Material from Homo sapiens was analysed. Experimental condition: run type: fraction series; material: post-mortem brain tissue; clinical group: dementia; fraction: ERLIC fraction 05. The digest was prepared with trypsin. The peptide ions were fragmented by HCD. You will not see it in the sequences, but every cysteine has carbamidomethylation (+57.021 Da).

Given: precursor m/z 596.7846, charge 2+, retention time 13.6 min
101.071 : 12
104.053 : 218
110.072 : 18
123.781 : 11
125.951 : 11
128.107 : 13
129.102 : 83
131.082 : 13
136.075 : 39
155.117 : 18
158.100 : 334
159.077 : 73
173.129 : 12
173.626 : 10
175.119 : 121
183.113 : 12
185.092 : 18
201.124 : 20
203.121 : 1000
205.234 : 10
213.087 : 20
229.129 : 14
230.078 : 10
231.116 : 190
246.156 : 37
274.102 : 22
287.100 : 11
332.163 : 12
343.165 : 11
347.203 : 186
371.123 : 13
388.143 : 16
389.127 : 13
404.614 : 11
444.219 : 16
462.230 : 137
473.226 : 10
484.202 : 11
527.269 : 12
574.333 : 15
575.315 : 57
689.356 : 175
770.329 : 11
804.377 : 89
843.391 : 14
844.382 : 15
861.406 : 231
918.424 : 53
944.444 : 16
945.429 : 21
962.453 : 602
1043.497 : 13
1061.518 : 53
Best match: MVTGDNIN(+0.98)TAR
Probability: 99%
Formula: C47H81N15O19S
Monoisotopic mass: 1191.5554 Da
Backbone bonds with an ion: 10 of 10
Residues whose order the peaks leave open: none
Marked peaks: y1 = 175.119, y2 = 246.156, y3 = 347.203, y4 = 462.230, y5 = 575.315, y6 = 689.356, y7 = 804.377, y8 = 861.406, y9 = 962.453, y10 = 1061.518, b2 = 231.116, b3 = 332.163, y2-NH3 = 229.129, y4-H2O = 444.219, y8-H2O = 843.391, y8-NH3 = 844.382, y9-H2O = 944.444, y9-NH3 = 945.429, a2 = 203.121, int(TG-CO) = 131.082, int(TG) = 159.077, int(VT-CO) = 173.129, int(VT-H2O) = 183.113, int(VT) = 201.124, int(DN) = 230.078, int(TGD) = 274.102, int(GDN) = 287.100, int(TGDN) = 388.143, imm M = 104.053